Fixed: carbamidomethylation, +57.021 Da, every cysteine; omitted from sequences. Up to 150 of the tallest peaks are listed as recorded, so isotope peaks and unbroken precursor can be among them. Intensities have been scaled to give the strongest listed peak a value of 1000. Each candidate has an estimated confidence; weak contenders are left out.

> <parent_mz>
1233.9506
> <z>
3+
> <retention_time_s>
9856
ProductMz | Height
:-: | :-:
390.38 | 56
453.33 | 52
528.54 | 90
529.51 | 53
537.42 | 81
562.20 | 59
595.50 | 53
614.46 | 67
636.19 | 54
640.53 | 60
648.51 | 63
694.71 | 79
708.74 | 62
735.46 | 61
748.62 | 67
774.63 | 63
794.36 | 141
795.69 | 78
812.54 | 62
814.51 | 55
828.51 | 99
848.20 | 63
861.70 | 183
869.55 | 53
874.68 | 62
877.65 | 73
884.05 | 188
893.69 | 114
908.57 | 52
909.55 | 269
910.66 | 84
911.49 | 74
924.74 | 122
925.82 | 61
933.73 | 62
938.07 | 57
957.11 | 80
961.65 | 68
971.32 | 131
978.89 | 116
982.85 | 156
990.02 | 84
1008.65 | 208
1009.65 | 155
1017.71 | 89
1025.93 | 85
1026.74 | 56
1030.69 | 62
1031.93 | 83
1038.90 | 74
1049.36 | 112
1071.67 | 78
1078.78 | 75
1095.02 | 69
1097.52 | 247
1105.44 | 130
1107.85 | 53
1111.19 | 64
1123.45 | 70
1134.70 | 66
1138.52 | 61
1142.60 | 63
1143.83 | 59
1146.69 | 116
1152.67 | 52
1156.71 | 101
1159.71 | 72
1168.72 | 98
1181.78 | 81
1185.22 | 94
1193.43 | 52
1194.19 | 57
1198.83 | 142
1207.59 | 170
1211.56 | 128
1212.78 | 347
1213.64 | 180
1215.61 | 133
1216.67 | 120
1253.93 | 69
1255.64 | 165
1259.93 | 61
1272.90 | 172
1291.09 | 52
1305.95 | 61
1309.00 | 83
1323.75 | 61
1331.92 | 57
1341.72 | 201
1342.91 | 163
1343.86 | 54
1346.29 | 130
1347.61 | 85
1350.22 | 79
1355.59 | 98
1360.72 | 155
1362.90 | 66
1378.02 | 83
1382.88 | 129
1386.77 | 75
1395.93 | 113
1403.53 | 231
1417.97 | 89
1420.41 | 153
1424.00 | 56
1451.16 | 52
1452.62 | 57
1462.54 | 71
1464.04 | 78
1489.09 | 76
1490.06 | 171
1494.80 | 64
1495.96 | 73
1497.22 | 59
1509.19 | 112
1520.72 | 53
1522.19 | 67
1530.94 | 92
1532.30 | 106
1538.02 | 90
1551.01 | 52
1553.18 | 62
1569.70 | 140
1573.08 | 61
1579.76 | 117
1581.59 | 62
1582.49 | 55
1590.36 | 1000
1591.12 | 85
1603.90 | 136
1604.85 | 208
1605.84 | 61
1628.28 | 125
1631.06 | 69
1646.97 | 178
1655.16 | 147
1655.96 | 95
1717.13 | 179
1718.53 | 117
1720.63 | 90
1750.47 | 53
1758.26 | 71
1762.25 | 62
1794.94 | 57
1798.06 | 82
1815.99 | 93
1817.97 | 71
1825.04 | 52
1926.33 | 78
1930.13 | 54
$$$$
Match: YEDIPEFPVSTVEGHAGQ(+0.98)LVLGTLEGVSVIAMQGR, probability 0.70
Precursor neutral mass: 3698.830 Da
Assignments: 1590.36 = y31 2+; 1097.52 = y22 2+; 861.70 = y8; 1646.97 = y32 2+; 1360.72 = y13; 1420.41 = b27 2+; 1569.70 = b30 2+; 1211.56 = y24 2+; 1146.69 = y11; 1355.59 = y27 2+; 1530.94 = y15; 1417.97 = y14; 1017.71 = y10; 562.20 = y5

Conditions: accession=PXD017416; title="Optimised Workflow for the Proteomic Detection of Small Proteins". The biological source of the sample is Bacillus subtilis subsp. subtilis str. 168. Sample conditions: strain: 168 trp+; material: cells; extract: trypsin digest; method: LTQ Orbitrap Elite, CID. Digestion was done with trypsin. How were the ions fragmented? By CID. Fragment masses are of low resolution, good to about 0.5 m/z.